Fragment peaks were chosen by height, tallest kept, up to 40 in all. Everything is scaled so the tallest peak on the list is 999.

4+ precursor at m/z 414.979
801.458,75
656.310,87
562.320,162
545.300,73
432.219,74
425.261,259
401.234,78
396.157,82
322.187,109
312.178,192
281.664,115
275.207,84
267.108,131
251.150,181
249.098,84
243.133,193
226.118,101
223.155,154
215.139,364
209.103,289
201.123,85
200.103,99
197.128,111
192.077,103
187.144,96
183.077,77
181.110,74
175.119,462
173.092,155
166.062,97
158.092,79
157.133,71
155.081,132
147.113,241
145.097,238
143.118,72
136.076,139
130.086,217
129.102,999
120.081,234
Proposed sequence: ATAQELLEHEFLKK
Posterior probability: 90%
Mods: none | Molecular formula: C75H121N19O23 | Monoisotopic mass: 1655.8883 Da | Bond coverage: 4 of 13 | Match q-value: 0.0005 | Stretches of unproven order: A1-T2, A3-E8, H9-L12
Peaks accounted for: y1-H2O 129.102; y1 147.113; a2 145.097; F immonium 120.081; y1-NH3 130.086; b2 173.092; b2-H2O 155.081; b3-H2O 226.118; y2 275.207; y6 2+ 401.234; y6 801.458

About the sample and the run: The digesting enzyme was trypsin. Instrument = Q Exactive; fragmentation = HCD.